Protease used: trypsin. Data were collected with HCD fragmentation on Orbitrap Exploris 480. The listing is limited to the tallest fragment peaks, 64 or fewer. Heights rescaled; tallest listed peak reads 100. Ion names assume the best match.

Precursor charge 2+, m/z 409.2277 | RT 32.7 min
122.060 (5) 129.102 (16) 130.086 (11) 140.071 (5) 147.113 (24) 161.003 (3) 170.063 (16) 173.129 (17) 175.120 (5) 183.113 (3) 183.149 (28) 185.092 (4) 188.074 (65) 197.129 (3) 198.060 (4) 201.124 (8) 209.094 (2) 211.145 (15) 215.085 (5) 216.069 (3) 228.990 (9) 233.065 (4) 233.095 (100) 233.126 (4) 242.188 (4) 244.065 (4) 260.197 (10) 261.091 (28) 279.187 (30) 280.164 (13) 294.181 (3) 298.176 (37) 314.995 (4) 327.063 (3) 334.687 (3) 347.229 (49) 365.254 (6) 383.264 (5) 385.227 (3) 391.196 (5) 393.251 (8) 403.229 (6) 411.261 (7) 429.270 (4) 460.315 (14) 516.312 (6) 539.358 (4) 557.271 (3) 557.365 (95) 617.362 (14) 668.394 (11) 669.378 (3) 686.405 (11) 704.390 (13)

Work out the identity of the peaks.
147.11 y1 +K; 260.20 y2 +L; 347.23 y3 +S; 460.32 y4 +I; 557.37 y5 +P; 279.19 y5²⁺; 686.41 y6 +E; 261.09 b2 +ME; 129.10 y1-H2O; 130.09 y1-NH3; 242.19 y2-H2O; 539.36 y5-H2O; 668.39 y6-H2O; 669.38 y6-NH3; 233.10 a2; 173.13 internal IS-CO; 183.11 internal IS-H2O; 183.15 internal PI-CO; 201.12 internal IS; 211.15 internal PI; 280.16 internal PIS-H2O; 298.18 internal PIS; 411.26 internal PISL

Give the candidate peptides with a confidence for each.
1) MEPISLK (secure, 99%)

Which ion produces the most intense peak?
The peak at m/z 233.095 comes from a2, that is, the first 2 residues (ME), charge 1+, minus CO.

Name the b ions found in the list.
b2.

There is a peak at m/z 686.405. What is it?
m/z 686.405 corresponds to y6, i.e. the last 6 residues (EPISLK), charge 1+.